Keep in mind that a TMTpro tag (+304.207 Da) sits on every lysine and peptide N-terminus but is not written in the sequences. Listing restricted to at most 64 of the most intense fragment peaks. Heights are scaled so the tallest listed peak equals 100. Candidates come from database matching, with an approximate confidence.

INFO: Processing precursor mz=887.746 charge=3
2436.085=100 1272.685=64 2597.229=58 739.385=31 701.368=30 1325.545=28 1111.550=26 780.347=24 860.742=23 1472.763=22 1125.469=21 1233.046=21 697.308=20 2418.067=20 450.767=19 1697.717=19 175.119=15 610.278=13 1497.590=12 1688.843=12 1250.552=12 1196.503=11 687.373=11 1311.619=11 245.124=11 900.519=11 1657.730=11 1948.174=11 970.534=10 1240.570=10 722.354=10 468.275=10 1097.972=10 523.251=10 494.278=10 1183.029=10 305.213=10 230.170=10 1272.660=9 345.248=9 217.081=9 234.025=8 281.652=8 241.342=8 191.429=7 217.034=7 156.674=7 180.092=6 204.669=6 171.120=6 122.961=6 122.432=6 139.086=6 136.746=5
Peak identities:
175.119,y1+ +R
523.251,y5+
610.278,y6+ +S
697.308,y7+ +S
900.519,b5+
450.767,b5++
494.278,b6++ +S
1272.685,b9+ +IGD
701.368,b10++ +E
1472.763,b11+ +A
1688.843,b13+ +SE
245.124,y2-NH3+
780.347,y8-CH4SO+
1125.469,y11-CH4SO+
1196.503,y12-CH4SO+
1325.545,y13-CH4SO+
1497.590,y15-CH4SO+
1697.717,y17-CH4SO+
970.534,b6-NH3+
305.213,cleaved tag
Plausible peptides:
* VRPQDSIGDEASEEM[Oxidation]SSSSSSR (prob. 0.90)
Mods: oxidation on M15
Calculated monoisotopic mass: 2660.2156 Da
Matched intensity: 42%
Bond coverage: 10 of 21
From protein: Seminal vesicle secretory protein 4 (Svs4, P18419)
Location: 57-78
Measured neutral mass: 2660.216 Da
Cleavage: one end was not made by the enzyme

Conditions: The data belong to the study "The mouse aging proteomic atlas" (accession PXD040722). The biological material was derived from Mus musculus. Experimental condition: strain: C57BL/6J; genotype: wild type; mixed in run: ages 6, 15, 24 and 30 months. Protein digestion was performed with trypsin. The peptides were measured on Orbitrap Fusion Lumos.